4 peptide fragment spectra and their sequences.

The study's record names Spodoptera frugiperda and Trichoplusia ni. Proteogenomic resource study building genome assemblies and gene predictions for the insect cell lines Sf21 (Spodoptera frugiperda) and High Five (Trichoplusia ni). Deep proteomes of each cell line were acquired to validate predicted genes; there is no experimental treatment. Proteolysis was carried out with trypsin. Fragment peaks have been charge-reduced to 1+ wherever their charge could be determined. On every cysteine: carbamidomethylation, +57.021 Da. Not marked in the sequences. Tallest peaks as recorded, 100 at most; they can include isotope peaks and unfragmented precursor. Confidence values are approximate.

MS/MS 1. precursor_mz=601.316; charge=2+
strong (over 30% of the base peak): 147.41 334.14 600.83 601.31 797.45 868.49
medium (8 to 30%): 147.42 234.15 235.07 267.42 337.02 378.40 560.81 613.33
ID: M(+15.99)SVAALHVTEK
Posterior probability: 90%
Molecular formula: C51H88N14O17S; Theoretical neutral mass: 1200.6173 Da; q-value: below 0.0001; Order not fixed by the main ion series: M1-S2, A5-L6, H7-K11
Assigned peaks: 613.33 y5, 797.45 y7, 868.49 y8, 235.07 b2, 334.14 b3

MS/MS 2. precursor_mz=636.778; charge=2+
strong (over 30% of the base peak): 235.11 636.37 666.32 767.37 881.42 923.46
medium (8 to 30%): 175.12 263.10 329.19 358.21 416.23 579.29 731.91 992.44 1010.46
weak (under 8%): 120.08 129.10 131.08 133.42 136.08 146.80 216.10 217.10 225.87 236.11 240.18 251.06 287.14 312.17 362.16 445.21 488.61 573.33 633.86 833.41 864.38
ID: DFENTSYSPGR
Posterior probability: 99%
Molecular formula: C54H77N15O21; Theoretical neutral mass: 1271.5418 Da; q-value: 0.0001; From protein: Uncharacterized protein LOC113501752 (LOC113501752, A0A7E5WDI8); Order not fixed by the main ion series: D1-F2, P9-G10
Assigned peaks: 175.12 y1, 329.19 y3, 416.23 y4, 579.29 y5, 666.32 y6, 767.37 y7, 881.42 y8, 1010.46 y9, 263.10 b2, 312.17 y3-17, 864.38 y8-17, 992.44 y9-18, 235.11 a2, 216.10 internal NT, 120.08 imm. F, 136.08 imm. Y, 236.11 a2 13C

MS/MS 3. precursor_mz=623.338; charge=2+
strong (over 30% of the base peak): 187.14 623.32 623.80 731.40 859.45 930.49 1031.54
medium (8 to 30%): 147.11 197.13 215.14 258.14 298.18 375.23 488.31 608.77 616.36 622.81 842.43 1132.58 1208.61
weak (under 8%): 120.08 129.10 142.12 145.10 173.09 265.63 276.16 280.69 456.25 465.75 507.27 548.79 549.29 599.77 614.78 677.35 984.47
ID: LTTAQDQLVEK
Posterior probability: 99%
Molecular formula: C53H92N14O20; Theoretical neutral mass: 1244.6612 Da; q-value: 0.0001; From protein: GRIP and coiled-coil domain-containing protein 2-like isoform X1 (LOC113492738, A0A7E5VCZ7); Order not fixed by the main ion series: none
Assigned peaks: 147.11 y1, 276.16 y2, 375.23 y3, 488.31 y4, 616.36 y5, 731.40 y6, 859.45 y7, 930.49 y8, 465.75 y8(2+), 1031.54 y9, 1132.58 y10, 215.14 b2, 129.10 y1-18, 258.14 y2-18, 842.43 y7-17, 507.27 y9-18(2+), 197.13 b2-18, 298.18 b3-18, 187.14 a2, 145.10 internal TA-28, 173.09 internal TA

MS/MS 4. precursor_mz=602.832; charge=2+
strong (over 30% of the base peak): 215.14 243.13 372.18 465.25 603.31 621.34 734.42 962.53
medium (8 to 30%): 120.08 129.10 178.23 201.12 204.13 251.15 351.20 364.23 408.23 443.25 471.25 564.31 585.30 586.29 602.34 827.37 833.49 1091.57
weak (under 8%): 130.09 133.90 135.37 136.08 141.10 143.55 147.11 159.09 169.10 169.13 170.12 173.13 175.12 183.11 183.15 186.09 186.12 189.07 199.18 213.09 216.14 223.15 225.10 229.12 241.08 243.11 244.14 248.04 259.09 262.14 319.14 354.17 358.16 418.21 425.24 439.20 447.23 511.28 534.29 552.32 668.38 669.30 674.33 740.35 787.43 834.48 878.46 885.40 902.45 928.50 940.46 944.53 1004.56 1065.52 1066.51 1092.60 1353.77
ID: LEEVIGVGGFGK
Posterior probability: 99%
Molecular formula: C55H89N13O17; Theoretical neutral mass: 1203.6499 Da; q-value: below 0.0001; Order not fixed by the main ion series: none
Assigned peaks: 147.11 y1, 204.13 y2, 351.20 y3, 408.23 y4, 465.25 y5, 564.31 y6, 621.34 y7, 734.42 y8, 833.49 y9, 962.53 y10, 1091.57 y11, 243.13 b2, 372.18 b3, 471.25 b4, 129.10 y1-18, 130.09 y1-17, 186.12 y2-18, 944.53 y10-18, 354.17 b3-18, 215.14 a2, 201.12 internal EV-28, 229.12 internal EV, 259.09 internal EE, 319.14 internal GGFG, 358.16 internal EEV, 120.08 imm. F, 216.14 a2 13C, 244.14 b2 13C